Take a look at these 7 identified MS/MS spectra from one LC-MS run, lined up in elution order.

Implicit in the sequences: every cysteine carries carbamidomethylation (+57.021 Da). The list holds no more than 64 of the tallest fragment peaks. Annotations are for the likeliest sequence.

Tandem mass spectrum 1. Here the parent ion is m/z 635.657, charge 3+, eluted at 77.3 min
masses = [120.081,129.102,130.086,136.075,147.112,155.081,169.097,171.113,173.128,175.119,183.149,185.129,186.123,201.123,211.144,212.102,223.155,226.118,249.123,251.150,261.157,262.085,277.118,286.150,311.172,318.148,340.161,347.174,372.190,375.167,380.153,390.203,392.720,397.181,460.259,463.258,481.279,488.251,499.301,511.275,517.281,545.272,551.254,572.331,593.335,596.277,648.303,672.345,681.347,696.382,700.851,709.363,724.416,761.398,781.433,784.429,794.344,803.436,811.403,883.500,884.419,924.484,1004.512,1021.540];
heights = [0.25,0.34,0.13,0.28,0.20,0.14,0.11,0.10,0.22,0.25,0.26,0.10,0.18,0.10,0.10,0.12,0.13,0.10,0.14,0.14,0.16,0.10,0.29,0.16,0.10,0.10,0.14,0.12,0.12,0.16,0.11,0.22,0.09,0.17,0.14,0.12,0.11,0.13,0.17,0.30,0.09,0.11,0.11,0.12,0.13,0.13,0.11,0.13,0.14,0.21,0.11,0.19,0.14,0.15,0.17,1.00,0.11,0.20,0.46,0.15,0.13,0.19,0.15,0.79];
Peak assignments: y1 +K (147.112); y2 +N (261.157); y6 (696.382); y7 +D (811.403); y8 +I (924.484); y9 +P (1021.540); y9^2+ (511.275); y14^2+ (709.363); b2 +IG (171.113); b3 +M[Oxidation] (318.148); b4 +G (375.167); b5 +L (488.251); b6 +G (545.272); b10 (884.419); y1-18 (129.102); y1-17 (130.086); y9-17 (1004.512); y13-17^2+ (672.345); y14-17^2+ (700.851); b4-64 (311.172); b6-64 (481.279); b8-18 (681.347); a4 (347.174); a5 (460.259); a6 (517.281); int(GPG) (212.102); int(GM[Oxidation]G) (262.085); int(PGGQ) (340.161)
Top hit: IGM[Oxidation]GLGPGGQPIDANHLNK
Posterior probability: 99%
Modifications: oxidation on M3 | Monoisotopic mass: 1903.9574 Da | Neutral mass: 1903.949 Da | Residues whose order the peaks leave open: I1-G2, P7-Q10, A14-L17

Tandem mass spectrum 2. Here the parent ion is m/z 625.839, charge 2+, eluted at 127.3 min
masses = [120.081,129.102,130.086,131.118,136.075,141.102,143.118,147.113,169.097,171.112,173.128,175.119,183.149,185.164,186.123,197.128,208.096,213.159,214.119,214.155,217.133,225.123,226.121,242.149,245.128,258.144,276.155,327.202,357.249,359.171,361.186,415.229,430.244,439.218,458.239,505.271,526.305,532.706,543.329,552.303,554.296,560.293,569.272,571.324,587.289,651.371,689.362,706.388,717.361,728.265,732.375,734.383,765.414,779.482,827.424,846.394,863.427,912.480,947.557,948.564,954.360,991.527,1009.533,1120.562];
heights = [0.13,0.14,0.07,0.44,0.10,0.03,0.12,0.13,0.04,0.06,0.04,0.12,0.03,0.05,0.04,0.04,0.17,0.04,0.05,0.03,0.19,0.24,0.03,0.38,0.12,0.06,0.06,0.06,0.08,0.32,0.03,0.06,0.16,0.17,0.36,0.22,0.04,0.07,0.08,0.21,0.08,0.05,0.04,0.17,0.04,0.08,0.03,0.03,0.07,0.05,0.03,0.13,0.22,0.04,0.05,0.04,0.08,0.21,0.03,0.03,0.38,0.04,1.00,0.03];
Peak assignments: y1 +K (147.113); y2 +E (276.155); y3 +Y (439.218); y4 +L (552.303); y5 +V (651.371); y6 +N (765.414); y7 +F (912.480); y8 +P (1009.533); y8^2+ (505.271); b2 +LQ (242.149); y1-18 (129.102); y1-17 (130.086); y2-18 (258.144); y8-18 (991.527); y9-17 (1120.562); y9-18^2+ (560.293); b2-17 (225.123); a2 (214.155); int(VL-28) (185.164); int(NV-28) (186.123); int(VL) (213.159); int(NV) (214.119); int(PF-28) (217.133); int(PF) (245.128); int(NVL) (327.202); int(PFN) (359.171); int(FNV) (361.186); int(PFNV) (458.239); int(PFNVL) (571.324); int(PFNVLY) (734.383); immonium F (120.081); immonium Y (136.075)
Top hit: LQPFNVLYEK
Posterior probability: 99%
Modifications: none | Monoisotopic mass: 1249.6707 Da | Neutral mass: 1249.663 Da | Residues whose order the peaks leave open: L1-Q2

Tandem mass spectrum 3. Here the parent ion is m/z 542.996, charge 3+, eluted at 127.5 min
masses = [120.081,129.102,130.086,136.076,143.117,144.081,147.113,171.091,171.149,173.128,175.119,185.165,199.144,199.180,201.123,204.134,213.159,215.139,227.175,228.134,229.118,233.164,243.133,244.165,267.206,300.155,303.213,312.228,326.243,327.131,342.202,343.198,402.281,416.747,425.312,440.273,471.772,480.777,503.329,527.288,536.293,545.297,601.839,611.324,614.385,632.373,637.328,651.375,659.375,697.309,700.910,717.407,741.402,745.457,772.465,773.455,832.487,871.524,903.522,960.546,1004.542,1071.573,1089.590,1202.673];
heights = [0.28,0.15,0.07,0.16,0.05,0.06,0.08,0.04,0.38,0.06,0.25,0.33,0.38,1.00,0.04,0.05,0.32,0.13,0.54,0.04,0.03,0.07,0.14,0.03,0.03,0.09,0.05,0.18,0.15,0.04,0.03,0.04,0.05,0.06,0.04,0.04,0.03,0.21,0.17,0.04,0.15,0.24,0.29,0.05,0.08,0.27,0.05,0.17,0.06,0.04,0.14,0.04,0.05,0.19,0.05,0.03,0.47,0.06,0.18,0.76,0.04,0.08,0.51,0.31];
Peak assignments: y4 (402.281); y5 +T (503.329); y6 +E (632.373); y7 +L (745.457); y8 +S (832.487); y8^2+ (416.747); y9 +A (903.522); y10 +G (960.546); y10^2+ (480.777); y11 +E (1089.590); y11^2+ (545.297); y12 +L (1202.673); y12^2+ (601.839); y13^2+ +V (651.375); y14^2+ +V (700.910); b2 +LI (227.175); b3 +V (326.243); b4 +V (425.312); y10-18^2+ (471.772); y11-18 (1071.573); y11-18^2+ (536.293); a2 (199.180); int(VV-28) (171.149); int(IV-28) (185.165); int(VV) (199.144); int(IV) (213.159); int(LEG) (300.155)
Top hit: LIVVLEGASLETVKVG
Posterior probability: 90%
Modifications: none | Monoisotopic mass: 1625.9604 Da | Neutral mass: 1625.966 Da | Residues whose order the peaks leave open: V13-G16

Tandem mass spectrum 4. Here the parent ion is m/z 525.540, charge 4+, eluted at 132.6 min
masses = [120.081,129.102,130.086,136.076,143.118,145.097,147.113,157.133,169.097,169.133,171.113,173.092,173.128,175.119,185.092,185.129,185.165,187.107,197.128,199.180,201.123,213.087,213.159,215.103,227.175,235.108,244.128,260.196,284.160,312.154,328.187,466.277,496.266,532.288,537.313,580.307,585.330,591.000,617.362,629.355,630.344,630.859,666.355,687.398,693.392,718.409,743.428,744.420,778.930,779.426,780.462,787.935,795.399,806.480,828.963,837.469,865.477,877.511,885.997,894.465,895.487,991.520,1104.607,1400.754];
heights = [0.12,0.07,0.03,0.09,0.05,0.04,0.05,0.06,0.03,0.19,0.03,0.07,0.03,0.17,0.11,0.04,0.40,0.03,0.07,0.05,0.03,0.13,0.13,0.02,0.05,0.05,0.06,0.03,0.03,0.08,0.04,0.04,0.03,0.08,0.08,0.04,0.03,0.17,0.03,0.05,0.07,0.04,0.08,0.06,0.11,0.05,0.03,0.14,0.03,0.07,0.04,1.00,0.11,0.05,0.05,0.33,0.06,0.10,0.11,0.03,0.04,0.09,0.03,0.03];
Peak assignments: y1 +R (175.119); y3 +YK (466.277); y4 +A (537.313); y5 +E (666.355); y6 +E (795.399); y7 +V (894.465); y8 +P (991.520); y8^2+ (496.266); y9 +L (1104.607); y10^2+ +R (630.859); y11^2+ +L (687.398); y12^2+ +N (744.420); y13^2+ +S (787.935); y14^2+ +V (837.469); y15^2+ +P (885.997); y15^3+ (591.000); b2 +IV (213.159); b3 +D (328.187); y13-18^2+ (778.930); y13-17^2+ (779.426); y14-17^2+ (828.963); a2 (185.165); int(VS-18) (169.097); int(PV-28) (169.133); int(DP-28) (185.092); int(VS) (187.107); int(PV) (197.128); int(DP) (213.087); int(VD) (215.103); int(AY) (235.108); int(PVS) (284.160); int(VDP) (312.154); immonium Y (136.076)
Top hit: IVDPVSNLRLPVEEAYKR as its M+1 isotope
Posterior probability: 90%
Modifications: none | Monoisotopic mass: 2097.1582 Da | Neutral mass: 2098.131 Da (M+1 peak) | Residues whose order the peaks leave open: I1-V2, Y16-K17

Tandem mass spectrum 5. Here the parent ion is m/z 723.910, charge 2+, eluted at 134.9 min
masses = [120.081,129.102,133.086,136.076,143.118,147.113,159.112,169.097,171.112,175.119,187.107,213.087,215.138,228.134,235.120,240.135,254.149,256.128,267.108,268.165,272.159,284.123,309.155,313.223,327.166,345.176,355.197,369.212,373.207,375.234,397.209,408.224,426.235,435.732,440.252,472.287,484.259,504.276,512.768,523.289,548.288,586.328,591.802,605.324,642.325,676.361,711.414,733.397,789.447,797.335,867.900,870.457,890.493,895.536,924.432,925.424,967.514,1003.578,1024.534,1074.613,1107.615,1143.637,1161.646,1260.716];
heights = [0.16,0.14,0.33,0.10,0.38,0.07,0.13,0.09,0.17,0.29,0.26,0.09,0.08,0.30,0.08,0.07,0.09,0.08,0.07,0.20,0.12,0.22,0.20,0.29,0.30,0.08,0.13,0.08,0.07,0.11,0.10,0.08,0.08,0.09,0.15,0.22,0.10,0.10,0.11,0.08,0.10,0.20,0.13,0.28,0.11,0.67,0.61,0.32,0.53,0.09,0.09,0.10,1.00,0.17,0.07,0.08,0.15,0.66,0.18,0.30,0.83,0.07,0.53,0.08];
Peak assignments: y1 +R (175.119); y3 +TV (375.234); y4 +E (504.276); y5 +T (605.324); y6 +A (676.361); y7 +L (789.447); y8 +T (890.493); y9 +L (1003.578); y10 +A (1074.613); y11 +S (1161.646); y12 +V (1260.716); b2 +VS (187.107); b4 +VS (373.207); y11-18 (1143.637); b2-18 (169.097); b3-18 (268.165); b4-18 (355.197); b5-18 (426.235); a2 (159.112); int(LT) (215.138); int(SAL-18) (254.149); int(SAL) (272.159); int(SVSA) (345.176)
Top hit: VSVSALTLATETVR
Posterior probability: 99%
Modifications: none | Monoisotopic mass: 1445.8090 Da | Neutral mass: 1445.805 Da | Residues whose order the peaks leave open: V1-S2, T12-V13

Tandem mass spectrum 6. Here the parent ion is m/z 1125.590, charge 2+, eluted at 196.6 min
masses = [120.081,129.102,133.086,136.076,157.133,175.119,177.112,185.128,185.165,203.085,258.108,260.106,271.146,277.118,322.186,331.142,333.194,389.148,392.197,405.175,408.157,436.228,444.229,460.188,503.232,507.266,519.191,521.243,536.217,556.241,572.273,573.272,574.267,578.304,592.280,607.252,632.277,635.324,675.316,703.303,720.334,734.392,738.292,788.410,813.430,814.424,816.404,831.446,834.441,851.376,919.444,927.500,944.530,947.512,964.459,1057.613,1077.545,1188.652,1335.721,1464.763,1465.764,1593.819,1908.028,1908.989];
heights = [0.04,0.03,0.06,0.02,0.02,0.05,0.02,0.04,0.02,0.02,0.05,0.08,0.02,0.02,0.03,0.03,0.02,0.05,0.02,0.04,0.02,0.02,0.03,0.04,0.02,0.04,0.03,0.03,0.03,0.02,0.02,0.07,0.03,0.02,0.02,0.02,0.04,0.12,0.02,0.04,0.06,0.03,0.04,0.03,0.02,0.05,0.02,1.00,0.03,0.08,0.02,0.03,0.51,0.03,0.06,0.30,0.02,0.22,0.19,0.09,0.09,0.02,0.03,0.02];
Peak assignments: y1 +R (175.119); y2 +F (322.186); y3 +N (436.228); y4 +A (507.266); y5 +A (578.304); y6 +G (635.324); y7 +V (734.392); y8 +P (831.446); y9 +L (944.530); y10 +I (1057.613); y11 +M (1188.652); y12 +F (1335.721); y13 +E (1464.763); y8-17 (814.424); y9-17 (927.500); int(LA-28) (157.133); int(LA) (185.128); int(AM) (203.085); int(QE) (258.108); int(MQ) (260.106); int(EF) (277.118); int(AMQ) (331.142); int(MQE) (389.148); int(FMI) (392.197); int(QEF) (405.175); int(EFM) (408.157); int(LAMQ) (444.229); int(AMQE) (460.188); int(EFMI) (521.243); int(MQEF) (536.217); immonium F (120.081); y13 isotope (1465.764)
Top hit: [Carbamyl]-GNKLAMQEFMILPVGAANFR
Posterior probability: 90%
Modifications: carbamylation on the N-terminus | Monoisotopic mass: 2249.1449 Da | Neutral mass: 2249.165 Da | Residues whose order the peaks leave open: G1-Q7

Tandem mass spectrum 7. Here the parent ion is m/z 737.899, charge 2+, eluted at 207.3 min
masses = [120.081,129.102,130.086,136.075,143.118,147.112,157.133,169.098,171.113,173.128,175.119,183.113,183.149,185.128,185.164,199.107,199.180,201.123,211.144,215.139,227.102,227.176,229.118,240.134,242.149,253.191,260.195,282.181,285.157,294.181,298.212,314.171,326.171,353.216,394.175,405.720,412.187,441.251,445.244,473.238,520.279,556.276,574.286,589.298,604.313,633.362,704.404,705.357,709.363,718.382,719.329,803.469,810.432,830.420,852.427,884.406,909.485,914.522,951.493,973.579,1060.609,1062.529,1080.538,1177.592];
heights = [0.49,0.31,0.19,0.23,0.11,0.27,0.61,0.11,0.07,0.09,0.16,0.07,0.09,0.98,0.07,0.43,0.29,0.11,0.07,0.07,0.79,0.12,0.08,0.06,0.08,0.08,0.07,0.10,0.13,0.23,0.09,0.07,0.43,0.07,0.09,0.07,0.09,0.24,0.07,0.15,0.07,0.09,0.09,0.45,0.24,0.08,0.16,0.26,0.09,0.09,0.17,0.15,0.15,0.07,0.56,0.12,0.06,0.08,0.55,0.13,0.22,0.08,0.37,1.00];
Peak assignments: y1 +K (147.112); y2 +F (294.181); y3 +F (441.251); y4 +Y (604.313); y5 +T (705.357); y6 +F (852.427); y7 +V (951.493); y8 +E (1080.538); y9 +P (1177.592); y9^2+ (589.298); b2 +AL (185.128); b3 +I (298.212); y1-18 (129.102); y1-17 (130.086); y8-18 (1062.529); a2 (157.133); int(IP-28) (183.149); int(PE-28) (199.107); int(LI-28) (199.180); int(EV-28) (201.123); int(IP) (211.144); int(PE) (227.102); int(LI) (227.176); int(EV) (229.118); int(PEV) (326.171); int(FTY-18) (394.175); int(FTY) (412.187); int(PEVF) (473.238); int(PEVFT) (574.286); immonium F (120.081); immonium Y (136.075)
Top hit: ALIPEVFTYFFK
Posterior probability: 99%
Modifications: none | Monoisotopic mass: 1473.7908 Da | Neutral mass: 1473.783 Da | Residues whose order the peaks leave open: A1-L2

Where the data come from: The material is from Homo sapiens. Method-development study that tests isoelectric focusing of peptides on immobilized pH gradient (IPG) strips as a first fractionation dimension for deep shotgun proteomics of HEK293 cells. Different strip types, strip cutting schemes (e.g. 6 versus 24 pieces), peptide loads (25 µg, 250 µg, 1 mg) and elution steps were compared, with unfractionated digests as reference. Sample conditions: run type: fraction series; strain: HEK293; material: cells; dose: 250 µg peptide; fraction: 05. Fragmentation type: HCD.